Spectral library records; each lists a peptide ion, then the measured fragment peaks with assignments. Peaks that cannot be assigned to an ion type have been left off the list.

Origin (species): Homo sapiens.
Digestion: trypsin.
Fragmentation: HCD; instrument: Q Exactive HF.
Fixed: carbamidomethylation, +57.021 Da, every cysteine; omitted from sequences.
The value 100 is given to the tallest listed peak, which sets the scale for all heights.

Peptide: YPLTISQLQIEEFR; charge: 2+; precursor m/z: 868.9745
120.082 65 immonium F
136.077 76 immonium Y
175.120 56 y1
233.129 29 a2
261.121 39 b2
294.184 27 PLT-H2O internal
312.191 25 PLT internal
322.189 26 y2
374.209 24 b3
457.248 33 b4-H2O
475.253 27 b4
693.350 24 y5
821.411 34 y6
934.506 31 y7
1062.556 24 y8
1149.606 100 y9
1262.685 43 y10
1363.743 55 y11
1476.793 28 y12
Certainty: near certain

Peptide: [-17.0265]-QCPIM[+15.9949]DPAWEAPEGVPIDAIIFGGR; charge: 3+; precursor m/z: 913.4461
199.109 4 PE-CO internal
211.146 4 PI internal
227.104 10 PE internal
272.073 4 b2
284.125 25 DPA internal
289.157 11 y3
316.128 3 WE internal
326.171 4 PID internal
358.180 7 PIM[+15.9949] internal
383.193 11 PEGV internal
387.170 3 AWE internal
397.209 5 PIDA internal
431.163 3 M[+15.9949]DPA internal
436.233 6 y4
454.217 6 a4
473.208 17 PIM[+15.9949]D internal
482.203 10 b4
484.221 7 PAWE internal
510.296 3 PIDAI internal
529.806 9 y10^2
549.319 8 y5
555.258 8 PAWEA internal
641.300 7 PIM[+15.9949]DPA internal
662.401 4 y6
720.908 3 y14^2
733.441 13 y7
744.271 14 b6
841.315 5 b7
848.462 14 y8
961.560 4 y9
1058.603 100 y10
1157.677 3 y11
1214.697 8 y12
1227.482 3 b10
1343.737 3 y13
1440.786 20 y14
Certainty: near certain